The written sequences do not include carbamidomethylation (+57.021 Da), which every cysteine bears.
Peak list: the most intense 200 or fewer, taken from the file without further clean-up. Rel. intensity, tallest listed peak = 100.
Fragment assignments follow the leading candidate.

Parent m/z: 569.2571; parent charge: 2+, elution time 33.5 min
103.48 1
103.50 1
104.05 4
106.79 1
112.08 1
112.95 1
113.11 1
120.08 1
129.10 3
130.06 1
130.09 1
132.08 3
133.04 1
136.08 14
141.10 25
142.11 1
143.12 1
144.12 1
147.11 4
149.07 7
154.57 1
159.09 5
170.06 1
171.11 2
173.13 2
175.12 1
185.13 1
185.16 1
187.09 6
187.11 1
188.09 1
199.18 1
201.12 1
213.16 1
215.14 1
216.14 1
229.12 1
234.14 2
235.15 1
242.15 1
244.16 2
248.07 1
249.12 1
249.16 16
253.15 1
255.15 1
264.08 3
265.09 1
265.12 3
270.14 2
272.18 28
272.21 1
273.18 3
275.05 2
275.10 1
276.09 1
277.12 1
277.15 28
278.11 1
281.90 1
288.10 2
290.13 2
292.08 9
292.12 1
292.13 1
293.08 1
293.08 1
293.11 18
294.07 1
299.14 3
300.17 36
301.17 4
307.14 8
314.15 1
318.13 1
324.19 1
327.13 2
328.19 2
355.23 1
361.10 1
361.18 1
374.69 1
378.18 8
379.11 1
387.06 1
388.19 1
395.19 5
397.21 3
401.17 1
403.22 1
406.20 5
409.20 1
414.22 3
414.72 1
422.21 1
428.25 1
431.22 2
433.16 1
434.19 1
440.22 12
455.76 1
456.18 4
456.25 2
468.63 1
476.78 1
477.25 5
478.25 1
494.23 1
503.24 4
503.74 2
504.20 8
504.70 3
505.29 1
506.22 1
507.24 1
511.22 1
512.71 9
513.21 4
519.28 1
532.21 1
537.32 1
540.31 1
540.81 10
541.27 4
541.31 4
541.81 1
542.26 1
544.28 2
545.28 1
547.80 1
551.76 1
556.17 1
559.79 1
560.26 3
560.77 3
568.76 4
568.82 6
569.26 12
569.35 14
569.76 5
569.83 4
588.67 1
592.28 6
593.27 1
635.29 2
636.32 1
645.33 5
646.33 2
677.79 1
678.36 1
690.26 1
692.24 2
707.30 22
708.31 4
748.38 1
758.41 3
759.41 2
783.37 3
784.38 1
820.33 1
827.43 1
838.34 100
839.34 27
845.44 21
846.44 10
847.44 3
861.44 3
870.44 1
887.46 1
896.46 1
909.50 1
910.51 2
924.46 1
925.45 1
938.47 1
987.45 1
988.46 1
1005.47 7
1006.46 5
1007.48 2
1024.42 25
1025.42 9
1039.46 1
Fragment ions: 147.11 (y1 +K), 307.14 (y2 +C), 378.18 (y3 +A), 477.25 (y4 +V), 592.28 (y5 +D), 707.30 (y6 +D), 838.34 (y7 +M), 1024.42 (y8 +W), 512.71 (y8(2+)), 300.17 (b2 +IW), 129.10 (y1-H2O), 130.09 (y1-NH3), 820.33 (y7-H2O), 504.20 (y8-NH3(2+)), 272.18 (a2), 143.12 (internal VA-CO), 171.11 (internal VA), 290.13 (internal WM-CO), 318.13 (internal WM), 401.17 (internal DDVA), 104.05 (Imm-M), 133.04 (Imm-C(cam)), 159.09 (Imm-W), 144.12 (internal VA-CO+i), 273.18 (a2+i), 301.17 (b2+i), 478.25 (y4+i), 504.70 (y8-NH3(2+)+i), 513.21 (y8(2+)+i), 593.27 (y5+i), 708.31 (y6+i), 839.34 (y7+i), 1025.42 (y8+i)
Sequence: IWMDDVACK
Conf.: 99%
Modified residues: only the fixed ones; Formula: C49H76N12O15S2; Monoisotopic mass: 1136.4995 Da; Precursor error: +0.2 ppm
Probable second peptide in the scan: MCSLTFYSK, 2+, precursor 568.76. Ions: 234.14 (y2), 292.08 (b2), 379.11 (b3), 397.21 (y3), 544.28 (y4), 645.33 (y5), 758.41 (y6), 845.44 (y7), 1005.47 (y8)

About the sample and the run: Recorded for this sample: run type: standard. The fragmentation method was HCD. The sample consists of synthetic peptides.